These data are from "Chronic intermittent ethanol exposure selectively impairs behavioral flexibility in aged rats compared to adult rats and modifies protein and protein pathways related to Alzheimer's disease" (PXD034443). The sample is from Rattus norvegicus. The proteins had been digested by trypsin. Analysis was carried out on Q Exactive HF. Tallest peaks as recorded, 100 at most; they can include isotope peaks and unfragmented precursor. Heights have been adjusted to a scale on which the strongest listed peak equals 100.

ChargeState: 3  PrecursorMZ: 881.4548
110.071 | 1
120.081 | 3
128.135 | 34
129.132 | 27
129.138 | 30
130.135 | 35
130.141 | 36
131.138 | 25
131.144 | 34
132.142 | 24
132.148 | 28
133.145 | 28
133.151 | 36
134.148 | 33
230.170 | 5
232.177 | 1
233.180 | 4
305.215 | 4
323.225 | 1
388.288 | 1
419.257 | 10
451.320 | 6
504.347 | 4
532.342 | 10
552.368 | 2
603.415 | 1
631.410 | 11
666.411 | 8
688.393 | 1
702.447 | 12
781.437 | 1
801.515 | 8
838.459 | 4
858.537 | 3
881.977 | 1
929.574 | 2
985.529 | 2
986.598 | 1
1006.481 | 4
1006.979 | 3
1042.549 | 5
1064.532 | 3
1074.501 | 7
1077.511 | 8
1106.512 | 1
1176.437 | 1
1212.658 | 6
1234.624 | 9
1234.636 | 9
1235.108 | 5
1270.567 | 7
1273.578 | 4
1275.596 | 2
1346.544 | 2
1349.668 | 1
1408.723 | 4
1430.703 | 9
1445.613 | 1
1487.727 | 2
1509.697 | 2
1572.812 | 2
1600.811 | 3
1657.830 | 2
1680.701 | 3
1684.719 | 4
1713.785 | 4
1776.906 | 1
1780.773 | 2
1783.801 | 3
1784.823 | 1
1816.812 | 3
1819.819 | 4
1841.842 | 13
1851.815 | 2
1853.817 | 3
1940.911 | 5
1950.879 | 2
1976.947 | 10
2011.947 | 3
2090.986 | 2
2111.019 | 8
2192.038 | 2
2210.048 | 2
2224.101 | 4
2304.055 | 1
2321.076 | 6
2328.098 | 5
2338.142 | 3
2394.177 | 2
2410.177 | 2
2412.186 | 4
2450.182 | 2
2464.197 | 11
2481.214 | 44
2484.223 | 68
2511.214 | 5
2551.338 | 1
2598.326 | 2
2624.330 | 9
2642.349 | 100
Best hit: [TMTpro]-NIVAVGAGFC[Carbamidomethyl]DGLGFGDNTK[TMTpro] and a sodium ion in place of a proton (+21.982 Da), position not fixed by the fragments, fairly confident, 90%
From protein: Glycerol-3-phosphate dehydrogenase [NAD(+)], cytoplasmic (Gpd1, O35077) | Precursor neutral mass: 2641.343 Da
Annotated peaks: [(120.081, "F immonium"), (128.135, "tag reporter"), (129.132, "tag reporter"), (129.138, "tag reporter"), (130.135, "tag reporter"), (130.141, "tag reporter"), (131.138, "tag reporter"), (131.144, "tag reporter"), (132.142, "tag reporter"), (132.148, "tag reporter"), (133.145, "tag reporter"), (133.151, "tag reporter"), (134.148, "tag reporter"), (305.215, "cleaved tag"), (419.257, "b1"), (451.320, "y1"), (504.347, "a2"), (532.342, "b2"), (552.368, "y2"), (603.415, "a3"), (631.410, "b3"), (666.411, "y3"), (702.447, "b4"), (781.437, "y4"), (801.515, "b5"), (838.459, "y5"), (858.537, "b6"), (929.574, "b7"), (985.529, "y6"), (986.598, "b8"), (1006.481, "y17^2"), (1006.979, "y17^2 iso1"), (1042.549, "y7"), (1212.658, "y9"), (1349.668, "y10"), (1430.703, "b11"), (1487.727, "b12"), (1509.697, "y11"), (1572.812, "a13"), (1600.811, "b13"), (1657.830, "b14"), (1713.785, "y13"), (1841.842, "y15"), (1940.911, "y16"), (1976.947, "b17"), (2011.947, "y17"), (2090.986, "b18"), (2111.019, "y18"), (2192.038, "b19"), (2224.101, "y19"), (2642.349, "prec")]